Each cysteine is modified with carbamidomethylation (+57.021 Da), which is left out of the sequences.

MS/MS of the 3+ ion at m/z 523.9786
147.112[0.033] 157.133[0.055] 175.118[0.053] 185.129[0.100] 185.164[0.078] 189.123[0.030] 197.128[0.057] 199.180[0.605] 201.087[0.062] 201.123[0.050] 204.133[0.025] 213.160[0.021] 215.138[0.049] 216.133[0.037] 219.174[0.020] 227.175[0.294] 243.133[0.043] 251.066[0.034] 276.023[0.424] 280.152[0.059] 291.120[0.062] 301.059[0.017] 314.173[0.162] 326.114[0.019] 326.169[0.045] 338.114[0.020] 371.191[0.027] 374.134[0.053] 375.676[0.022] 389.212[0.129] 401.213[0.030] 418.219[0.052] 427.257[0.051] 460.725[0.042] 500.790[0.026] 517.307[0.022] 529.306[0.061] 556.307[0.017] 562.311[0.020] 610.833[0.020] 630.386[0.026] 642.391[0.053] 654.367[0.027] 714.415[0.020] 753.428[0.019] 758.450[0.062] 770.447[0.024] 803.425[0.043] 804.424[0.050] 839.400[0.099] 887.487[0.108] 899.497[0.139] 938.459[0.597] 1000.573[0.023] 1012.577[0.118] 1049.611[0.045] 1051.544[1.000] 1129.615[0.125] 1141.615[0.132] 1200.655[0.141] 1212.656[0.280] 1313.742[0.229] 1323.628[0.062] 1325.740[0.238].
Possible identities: {"ELKAKLQELE(me)GAVK": "less likely, 30%", "ELKAKLQELEGAVK(me)": "less likely, 5%"}
Observed mass: 1568.914 Da
Peak annotations (top candidate):
* 147.112 = y1
* 215.138 = a2
* 243.133 = b2
* 500.790 = y9^2+
* 630.386 = y6
* 654.367 = b12-NH3^2+
* 887.487 = y8
* 1000.573 = y9

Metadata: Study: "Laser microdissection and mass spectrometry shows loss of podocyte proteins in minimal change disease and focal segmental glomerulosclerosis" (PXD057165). Organism(s): Homo sapiens. FFPE kidney sections on PEN slides, deparaffinized; glomeruli laser-microdissected; proteins extracted by heating at 98°C in Tris/zwittergent, reduced with TCEP, alkylated with iodoacetamide, digested with trypsin/LysC; label-free LC-MS/MS on Q Exactive. Recorded for this sample: material: kidney glomeruli (laser-microdissected, FFPE biopsy); clinical group: control (time zero kidney transplant). Proteins were proteolysed with trypsin. The measurements were made on Q Exactive.